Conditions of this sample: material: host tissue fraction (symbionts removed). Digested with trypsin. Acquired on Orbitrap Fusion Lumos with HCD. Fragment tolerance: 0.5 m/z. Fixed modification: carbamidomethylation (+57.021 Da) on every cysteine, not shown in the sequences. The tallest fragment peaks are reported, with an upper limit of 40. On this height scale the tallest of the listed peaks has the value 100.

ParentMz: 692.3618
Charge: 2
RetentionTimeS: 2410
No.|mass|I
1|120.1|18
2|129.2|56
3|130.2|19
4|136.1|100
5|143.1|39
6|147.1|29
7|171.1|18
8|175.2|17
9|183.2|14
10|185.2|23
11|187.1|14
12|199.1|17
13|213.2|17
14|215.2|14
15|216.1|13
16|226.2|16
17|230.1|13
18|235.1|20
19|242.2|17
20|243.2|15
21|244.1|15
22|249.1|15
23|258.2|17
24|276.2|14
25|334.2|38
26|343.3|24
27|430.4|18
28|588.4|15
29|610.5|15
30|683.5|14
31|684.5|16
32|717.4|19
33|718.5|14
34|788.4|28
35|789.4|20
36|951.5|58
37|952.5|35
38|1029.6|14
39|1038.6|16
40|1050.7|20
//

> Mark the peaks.
| m/z | ion |
|---|---|
| 147.1 | y1 |
| 343.3 | y3 |
| 430.4 | y4 |
| 588.4 | y6 |
| 717.4 | y7 |
| 788.4 | y8 |
| 951.5 | y9 |
| 1050.7 | y10 |
| 171.1 | b2 |
| 334.2 | b3 |
| 129.2 | y1-H2O |
| 143.1 | a2 |
| 683.5 | parent-H2O++ |
| 136.1 | immonium Y |
| 952.5 | y9 isotope |

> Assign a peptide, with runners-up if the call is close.
GIYVYAEASSPVK
Estimated confidence: very high

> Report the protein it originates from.
Metalloendopeptidase (A0A913X1W8), residues 447 to 459.

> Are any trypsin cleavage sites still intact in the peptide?
No.

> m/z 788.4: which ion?
The m/z 788.4 peak is y8, meaning the last 8 residues (AEASSPVK), charge 1+.